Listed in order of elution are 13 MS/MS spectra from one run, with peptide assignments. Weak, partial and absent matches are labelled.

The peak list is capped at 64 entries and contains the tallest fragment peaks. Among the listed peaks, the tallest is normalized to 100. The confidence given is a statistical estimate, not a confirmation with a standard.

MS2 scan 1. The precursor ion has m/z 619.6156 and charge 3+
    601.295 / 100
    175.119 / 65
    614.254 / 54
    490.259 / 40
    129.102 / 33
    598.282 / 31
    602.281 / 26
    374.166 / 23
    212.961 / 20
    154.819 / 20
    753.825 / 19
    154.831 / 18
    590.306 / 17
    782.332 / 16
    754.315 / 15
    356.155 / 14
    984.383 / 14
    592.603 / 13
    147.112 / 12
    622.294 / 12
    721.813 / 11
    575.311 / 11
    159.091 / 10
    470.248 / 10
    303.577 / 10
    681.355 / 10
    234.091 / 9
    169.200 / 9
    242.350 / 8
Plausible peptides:
#1 [Acetyl]-ADNRDPASDQM[Oxidation]KHWK [high, 90%]
Peaks accounted for:
* 147.11 = y1+
* 470.25 = y3+
* 622.29 = y10++
* 614.25 = b5+
* 356.16 = b6++
* 782.33 = b7+
* 129.10 = y1-H2O+
* 753.83 = b13-H2O++
* 754.32 = b13-NH3++
* 598.28 = p-CH4SO+++
* 159.09 = imm. W

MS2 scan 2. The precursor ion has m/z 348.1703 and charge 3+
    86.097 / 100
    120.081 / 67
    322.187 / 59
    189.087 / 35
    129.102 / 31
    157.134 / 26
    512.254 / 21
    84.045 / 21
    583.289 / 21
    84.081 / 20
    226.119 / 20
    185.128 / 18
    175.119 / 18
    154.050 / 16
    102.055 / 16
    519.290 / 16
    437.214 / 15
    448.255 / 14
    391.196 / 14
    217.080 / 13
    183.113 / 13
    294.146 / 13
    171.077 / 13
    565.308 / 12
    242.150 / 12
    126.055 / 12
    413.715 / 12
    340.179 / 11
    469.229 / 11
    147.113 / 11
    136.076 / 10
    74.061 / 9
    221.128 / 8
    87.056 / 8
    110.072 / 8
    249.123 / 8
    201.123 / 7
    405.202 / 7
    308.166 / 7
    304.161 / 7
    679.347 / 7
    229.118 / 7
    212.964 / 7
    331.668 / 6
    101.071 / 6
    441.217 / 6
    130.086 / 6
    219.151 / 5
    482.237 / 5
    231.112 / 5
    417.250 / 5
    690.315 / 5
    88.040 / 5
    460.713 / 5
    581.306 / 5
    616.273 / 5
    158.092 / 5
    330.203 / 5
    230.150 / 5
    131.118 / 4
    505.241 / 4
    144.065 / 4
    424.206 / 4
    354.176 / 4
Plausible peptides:
#1 SEFNKDFR [very high, 99%]
Peaks accounted for:
* 175.12 = y1+
* 322.19 = y2+
* 437.21 = y3+
* 565.31 = y4+
* 679.35 = y5+
* 340.18 = y5++
* 413.72 = y6++
* 217.08 = b2+
* 158.09 = y1-NH3+
* 331.67 = y5-NH3++
* 405.20 = y6-NH3++
* 469.23 = y7-H2O++
* 189.09 = a2+
* 391.20 = int(KDF)
* 505.24 = int(FNKD)
* 84.05 = imm. E-H2O
* 84.08 = imm. K-NH3
* 87.06 = imm. N
* 88.04 = imm. D
* 102.06 = imm. E
* 120.08 = imm. F

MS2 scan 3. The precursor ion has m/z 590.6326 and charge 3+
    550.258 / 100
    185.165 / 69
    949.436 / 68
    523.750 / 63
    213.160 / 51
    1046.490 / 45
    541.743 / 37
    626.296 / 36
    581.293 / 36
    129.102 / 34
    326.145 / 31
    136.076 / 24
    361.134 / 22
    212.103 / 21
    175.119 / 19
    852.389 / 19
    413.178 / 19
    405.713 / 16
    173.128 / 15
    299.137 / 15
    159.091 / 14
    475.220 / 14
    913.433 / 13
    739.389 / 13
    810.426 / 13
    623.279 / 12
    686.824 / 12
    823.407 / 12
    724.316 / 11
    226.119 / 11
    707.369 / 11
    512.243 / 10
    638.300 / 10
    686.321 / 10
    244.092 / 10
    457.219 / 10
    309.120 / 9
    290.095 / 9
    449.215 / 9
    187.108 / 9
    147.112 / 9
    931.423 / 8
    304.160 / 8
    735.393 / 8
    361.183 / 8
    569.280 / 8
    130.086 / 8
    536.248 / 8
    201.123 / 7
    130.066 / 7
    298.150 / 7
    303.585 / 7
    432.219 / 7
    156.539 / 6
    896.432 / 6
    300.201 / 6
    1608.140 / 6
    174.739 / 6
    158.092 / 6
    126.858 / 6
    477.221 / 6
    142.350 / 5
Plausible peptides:
#1 VLVSPNNPPGATSSC[Propionamide]QK [very high, 99%]
Peaks accounted for:
* 147.11 = y1+
* 449.22 = y3+
* 536.25 = y4+
* 623.28 = y5+
* 724.32 = y6+
* 852.39 = y8+
* 949.44 = y9+
* 475.22 = y9++
* 1046.49 = y10+
* 523.75 = y10++
* 686.32 = y13++
* 213.16 = b2+
* 129.10 = y1-H2O+
* 130.09 = y1-NH3+
* 931.42 = y9-H2O+
* 707.37 = b7-NH3+
* 185.17 = a2+
* 226.12 = int(PGA)
* 326.15 = int(PNN)
* 413.18 = int(SPNN)
* 686.82 = y13++ isotope

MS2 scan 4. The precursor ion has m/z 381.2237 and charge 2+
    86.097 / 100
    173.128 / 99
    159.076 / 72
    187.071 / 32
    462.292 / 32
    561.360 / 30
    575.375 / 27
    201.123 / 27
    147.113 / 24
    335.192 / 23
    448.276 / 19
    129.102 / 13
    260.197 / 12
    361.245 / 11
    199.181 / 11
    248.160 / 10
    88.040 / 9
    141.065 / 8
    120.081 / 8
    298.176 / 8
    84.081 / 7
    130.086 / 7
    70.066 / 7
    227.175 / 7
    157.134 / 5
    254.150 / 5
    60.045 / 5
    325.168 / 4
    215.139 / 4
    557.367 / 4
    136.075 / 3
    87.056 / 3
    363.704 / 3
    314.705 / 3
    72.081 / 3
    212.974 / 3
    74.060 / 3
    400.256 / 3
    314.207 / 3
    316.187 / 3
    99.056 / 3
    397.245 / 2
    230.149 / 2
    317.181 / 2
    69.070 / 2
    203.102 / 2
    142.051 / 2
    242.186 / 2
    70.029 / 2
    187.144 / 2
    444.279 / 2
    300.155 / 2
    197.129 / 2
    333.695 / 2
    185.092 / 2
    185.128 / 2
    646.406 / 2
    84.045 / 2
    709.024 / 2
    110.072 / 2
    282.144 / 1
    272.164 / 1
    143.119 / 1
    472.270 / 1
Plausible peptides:
#1 DALTTLK [very high, 99%]
Peaks accounted for:
* 147.11 = y1+
* 260.20 = y2+
* 361.25 = y3+
* 462.29 = y4+
* 575.38 = y5+
* 646.41 = y6+
* 187.07 = b2+
* 300.16 = b3+
* 129.10 = y1-H2O+
* 130.09 = y1-NH3+
* 242.19 = y2-H2O+
* 444.28 = y4-H2O+
* 557.37 = y5-H2O+
* 314.71 = y6-H2O++
* 282.14 = b3-H2O+
* 88.04 = a1+
* 159.08 = a2+
* 272.16 = a3+
* 157.13 = int(AL-CO)
* 185.09 = int(TT-H2O)
* 185.13 = int(AL)
* 187.14 = int(LT-CO)
* 197.13 = int(LT-H2O)
* 203.10 = int(TT)
* 215.14 = int(LT)
* 298.18 = int(LTT-H2O)
* 316.19 = int(LTT)
* 74.06 = imm. T
* 84.08 = imm. K-NH3
* 86.10 = imm. L/I

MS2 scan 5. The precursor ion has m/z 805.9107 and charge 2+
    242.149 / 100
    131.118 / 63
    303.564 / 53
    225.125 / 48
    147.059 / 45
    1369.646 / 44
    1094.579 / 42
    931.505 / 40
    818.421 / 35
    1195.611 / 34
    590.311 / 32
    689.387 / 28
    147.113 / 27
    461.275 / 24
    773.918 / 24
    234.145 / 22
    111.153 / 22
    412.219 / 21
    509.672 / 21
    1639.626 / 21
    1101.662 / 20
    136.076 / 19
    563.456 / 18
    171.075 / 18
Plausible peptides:
#1 LQC[Propionamide]TYIEVEQVSK [very high, 99%]
Peaks accounted for:
* 147.11 = y1+
* 234.15 = y2+
* 461.28 = y4+
* 590.31 = y5+
* 689.39 = y6+
* 818.42 = y7+
* 931.51 = y8+
* 1094.58 = y9+
* 1195.61 = y10+
* 1369.65 = y11+
* 242.15 = b2+
* 225.13 = b2-NH3+
* 136.08 = imm. Y

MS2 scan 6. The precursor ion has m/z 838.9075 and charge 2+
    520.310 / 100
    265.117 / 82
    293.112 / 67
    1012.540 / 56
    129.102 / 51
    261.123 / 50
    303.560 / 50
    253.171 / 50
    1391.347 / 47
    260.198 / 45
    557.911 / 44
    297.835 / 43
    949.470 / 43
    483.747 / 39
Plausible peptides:
#1 YEEDKSYLEPYLK [high, 90%]
Peaks accounted for:
* 260.20 = y2+
* 520.31 = y4+
* 1012.54 = y8+
* 293.11 = b2+
* 129.10 = y1-H2O+
* 265.12 = a2+
* 261.12 = int(PY)

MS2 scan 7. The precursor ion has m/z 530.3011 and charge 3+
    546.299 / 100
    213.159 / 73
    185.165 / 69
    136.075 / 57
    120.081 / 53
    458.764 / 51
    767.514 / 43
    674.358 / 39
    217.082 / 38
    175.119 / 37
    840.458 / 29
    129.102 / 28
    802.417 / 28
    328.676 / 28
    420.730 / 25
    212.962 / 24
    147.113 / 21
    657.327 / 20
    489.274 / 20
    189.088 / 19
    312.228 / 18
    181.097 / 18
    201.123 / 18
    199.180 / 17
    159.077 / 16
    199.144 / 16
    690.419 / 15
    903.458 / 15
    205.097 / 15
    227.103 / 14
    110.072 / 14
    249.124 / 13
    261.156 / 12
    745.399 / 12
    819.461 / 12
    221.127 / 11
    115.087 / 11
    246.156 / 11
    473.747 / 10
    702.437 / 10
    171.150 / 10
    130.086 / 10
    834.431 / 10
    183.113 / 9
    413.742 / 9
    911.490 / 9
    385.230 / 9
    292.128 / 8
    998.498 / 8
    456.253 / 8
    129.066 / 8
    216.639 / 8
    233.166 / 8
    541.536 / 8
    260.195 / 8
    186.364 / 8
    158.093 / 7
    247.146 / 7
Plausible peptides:
#1 LVVVFGATGAQGGSVAR [high, 90%]
Peaks accounted for:
* 175.12 = y1+
* 246.16 = y2+
* 489.27 = y5+
* 546.30 = y6+
* 674.36 = y7+
* 745.40 = y8+
* 802.42 = y9+
* 903.46 = y10+
* 213.16 = b2+
* 312.23 = b3+
* 158.09 = y1-NH3+
* 657.33 = y7-NH3+
* 328.68 = y7-H2O++
* 185.17 = a2+
* 129.07 = int(GA)
* 159.08 = int(TG)
* 171.15 = int(VV-CO)
* 199.14 = int(VV)
* 205.10 = int(FG)
* 247.15 = int(VF)
* 120.08 = imm. F

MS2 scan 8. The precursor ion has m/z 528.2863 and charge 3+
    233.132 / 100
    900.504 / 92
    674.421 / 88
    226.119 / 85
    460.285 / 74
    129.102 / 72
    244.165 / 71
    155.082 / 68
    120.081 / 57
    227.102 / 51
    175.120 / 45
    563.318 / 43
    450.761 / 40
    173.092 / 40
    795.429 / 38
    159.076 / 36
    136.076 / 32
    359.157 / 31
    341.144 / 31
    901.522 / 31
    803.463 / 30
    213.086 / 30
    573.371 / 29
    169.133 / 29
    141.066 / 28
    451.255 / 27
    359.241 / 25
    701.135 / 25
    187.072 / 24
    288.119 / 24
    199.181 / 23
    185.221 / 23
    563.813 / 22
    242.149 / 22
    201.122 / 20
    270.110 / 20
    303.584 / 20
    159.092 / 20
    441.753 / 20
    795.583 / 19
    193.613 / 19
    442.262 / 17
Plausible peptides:
#1 GETAVPGAPETLTALR [very high, 99%]
Peaks accounted for:
* 175.12 = y1+
* 359.24 = y3+
* 460.29 = y4+
* 573.37 = y5+
* 674.42 = y6+
* 803.46 = y7+
* 450.76 = y8++
* 563.32 = y11++
* 187.07 = b2+
* 288.12 = b3+
* 359.16 = b4+
* 441.75 = y8-H2O++
* 270.11 = b3-H2O+
* 341.14 = b4-H2O+
* 159.08 = a2+
* 226.12 = int(PGA)

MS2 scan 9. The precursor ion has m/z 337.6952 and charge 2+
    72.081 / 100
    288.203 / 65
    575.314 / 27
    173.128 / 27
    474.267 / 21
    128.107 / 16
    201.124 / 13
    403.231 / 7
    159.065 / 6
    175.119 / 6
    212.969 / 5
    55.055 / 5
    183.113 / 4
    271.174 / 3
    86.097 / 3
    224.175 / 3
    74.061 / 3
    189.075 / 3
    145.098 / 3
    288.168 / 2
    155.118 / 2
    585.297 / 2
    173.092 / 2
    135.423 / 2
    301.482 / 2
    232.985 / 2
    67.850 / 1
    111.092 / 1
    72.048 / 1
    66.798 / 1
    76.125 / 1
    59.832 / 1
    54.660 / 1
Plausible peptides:
#1 VTNGVGK [low, 60%]
Peaks accounted for:
* 474.27 = y5+
* 575.31 = y6+
* 201.12 = b2+
* 183.11 = b2-H2O+
* 173.13 = a2+
* 72.08 = imm. V
* 74.06 = imm. T

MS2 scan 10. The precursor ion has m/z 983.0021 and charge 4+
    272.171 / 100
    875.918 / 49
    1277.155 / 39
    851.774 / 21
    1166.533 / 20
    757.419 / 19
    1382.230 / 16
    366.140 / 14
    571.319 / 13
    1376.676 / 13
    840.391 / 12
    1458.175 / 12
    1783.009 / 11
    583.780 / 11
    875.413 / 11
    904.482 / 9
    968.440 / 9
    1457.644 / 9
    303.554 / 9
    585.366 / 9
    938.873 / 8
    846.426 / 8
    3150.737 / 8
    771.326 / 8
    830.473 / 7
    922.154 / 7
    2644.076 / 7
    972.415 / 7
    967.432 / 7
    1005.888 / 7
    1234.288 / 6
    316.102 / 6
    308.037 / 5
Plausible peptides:
#1 ETPGRPSDPTGAPLPGTGGTQGDPVKPTSLETSSAPLLSR [low, 60%]
Peaks accounted for:
* 585.37 = y5+
* 830.47 = y8+
* 1783.01 = y17+
* 1277.16 = y26++
* 851.77 = y26+++
* 1382.23 = y28++
* 840.39 = b8+
* 1166.53 = b12+
* 583.78 = b12++
* 1376.68 = b14+

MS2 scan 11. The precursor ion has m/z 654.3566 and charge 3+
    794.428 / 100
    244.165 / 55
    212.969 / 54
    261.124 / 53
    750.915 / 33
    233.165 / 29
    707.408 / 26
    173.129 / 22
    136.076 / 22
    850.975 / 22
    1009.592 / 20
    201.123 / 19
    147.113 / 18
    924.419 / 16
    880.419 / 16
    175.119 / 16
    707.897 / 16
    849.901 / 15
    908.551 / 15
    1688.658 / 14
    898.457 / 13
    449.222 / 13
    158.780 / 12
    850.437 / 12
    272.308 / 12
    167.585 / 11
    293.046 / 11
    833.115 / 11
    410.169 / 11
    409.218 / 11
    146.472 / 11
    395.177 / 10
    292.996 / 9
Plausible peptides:
#1 [Acetyl]-AFLSSGAYLTHQQKVLR [high, 90%]
Peaks accounted for:
* 175.12 = y1+
* 908.55 = y7+
* 1009.59 = y8+
* 707.41 = y12++
* 750.92 = y13++
* 794.43 = y14++
* 850.98 = y15++
* 261.12 = b2+
* 173.13 = int(LS-CO)
* 201.12 = int(LS)
* 136.08 = imm. Y

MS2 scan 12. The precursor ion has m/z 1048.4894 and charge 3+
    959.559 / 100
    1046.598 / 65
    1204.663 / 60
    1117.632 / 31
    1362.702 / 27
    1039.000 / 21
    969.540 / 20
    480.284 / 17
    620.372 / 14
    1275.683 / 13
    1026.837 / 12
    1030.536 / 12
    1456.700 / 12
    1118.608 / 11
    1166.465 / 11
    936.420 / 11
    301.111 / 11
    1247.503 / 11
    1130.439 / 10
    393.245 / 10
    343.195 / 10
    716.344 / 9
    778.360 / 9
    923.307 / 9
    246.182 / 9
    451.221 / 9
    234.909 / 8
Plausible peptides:
#1 EISPTSYSADDVSEGNESASASPEINLFVK [high, 90%]
Peaks accounted for:
* 246.18 = y2+
* 393.25 = y3+
* 620.37 = y5+
* 959.56 = y8+
* 480.28 = y8++
* 1046.60 = y9+
* 1117.63 = y10+
* 1204.66 = y11+
* 1275.68 = y12+
* 1362.70 = y13+
* 778.36 = b7+
* 936.42 = b9+
* 1166.47 = b11+
* 301.11 = int(EGN)

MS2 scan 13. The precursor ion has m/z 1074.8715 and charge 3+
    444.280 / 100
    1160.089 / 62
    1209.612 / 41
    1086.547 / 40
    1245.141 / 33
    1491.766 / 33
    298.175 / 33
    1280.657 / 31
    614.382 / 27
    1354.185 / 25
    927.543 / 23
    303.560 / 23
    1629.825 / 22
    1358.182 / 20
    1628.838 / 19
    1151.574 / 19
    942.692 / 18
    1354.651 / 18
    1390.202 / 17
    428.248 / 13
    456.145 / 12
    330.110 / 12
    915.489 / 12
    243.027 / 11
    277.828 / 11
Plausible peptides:
#1 TTIEAM[Oxidation]AAVFGGTQSLHTNSFDEALGLPTVK [high, 90%]
Peaks accounted for:
* 444.28 = y4+
* 614.38 = y6+
* 927.54 = y9+
* 1491.77 = y14+
* 1628.84 = y15+
* 1086.55 = y21++
* 1160.09 = y22++
* 1209.61 = y23++
* 1245.14 = y24++
* 1280.66 = y25++
* 1354.19 = y26++
* 1151.57 = y22-NH3++
* 298.18 = b3-H2O+

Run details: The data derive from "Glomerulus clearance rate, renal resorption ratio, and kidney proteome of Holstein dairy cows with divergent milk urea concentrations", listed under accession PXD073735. The sample material stems from Bos taurus. Experimental condition: strain: German Holstein; material: kidney cortex and medulla; medium: total mixed ration, 15% crude protein. Protease used: trypsin. What were the spectra measured on? Q Exactive HF.